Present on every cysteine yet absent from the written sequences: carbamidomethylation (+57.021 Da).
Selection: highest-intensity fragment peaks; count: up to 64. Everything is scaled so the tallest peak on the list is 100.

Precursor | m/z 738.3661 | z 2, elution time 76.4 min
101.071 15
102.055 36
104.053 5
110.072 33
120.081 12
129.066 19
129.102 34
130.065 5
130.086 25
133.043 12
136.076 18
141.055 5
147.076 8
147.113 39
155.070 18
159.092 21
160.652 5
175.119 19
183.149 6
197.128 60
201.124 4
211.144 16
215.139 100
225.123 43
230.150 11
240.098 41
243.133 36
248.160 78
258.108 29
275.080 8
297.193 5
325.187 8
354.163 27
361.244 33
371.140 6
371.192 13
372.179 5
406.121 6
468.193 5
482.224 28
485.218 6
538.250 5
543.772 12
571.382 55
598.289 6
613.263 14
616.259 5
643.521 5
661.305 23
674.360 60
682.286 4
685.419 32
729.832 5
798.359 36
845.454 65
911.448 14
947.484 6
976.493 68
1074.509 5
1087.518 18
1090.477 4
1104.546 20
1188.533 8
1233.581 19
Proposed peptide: ELEQMCNPIITK - secure, 99%
Mods: only the fixed ones; Elemental formula: C62H106N16O21S2; Theoretical neutral mass: 1474.7160 Da; Precursor error: +1.1 ppm; Share of listed intensity explained: 69%; Protein: Heat shock 70 kDa protein 1-like (HSPA1L, P34931); Species: Homo sapiens; Precursor neutral mass: 1474.718 Da; Residues the ladder does not order: E1-L2, P8-I9
Assignments: {"Q immonium": 101.07, "a_1": 102.06, "M immonium": 104.05, "y_1-H2O": 129.10, "y_1-NH3": 130.09, "C(cam) immonium": 133.04, "y_1": 147.11, "PI-CO internal": 183.15, "PI internal": 211.14, "a_2": 215.14, "b_2-H2O": 225.12, "y_2-H2O": 230.15, "EQ-H2O internal": 240.10, "b_2": 243.13, "y_2": 248.16, "EQ internal": 258.11, "CN internal": 275.08, "NPI internal": 325.19, "b_3-H2O": 354.16, "y_3": 361.24, "LEQ internal": 371.19, "b_3": 372.18, "MCN internal": 406.12, "b_4-H2O": 482.22, "CNPI internal": 485.22, "y_9-H2O(2+)": 543.77, "y_5": 571.38, "b_5-H2O": 613.26, "y_6": 685.42, "y_7": 845.45, "y_8": 976.49, "y_9-NH3": 1087.52, "y_9": 1104.55, "y_10": 1233.58}

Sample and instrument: Sample: Homo sapiens. The sample: material: ejaculated spermatozoa. Digestion: trypsin. Fragmentation method: HCD.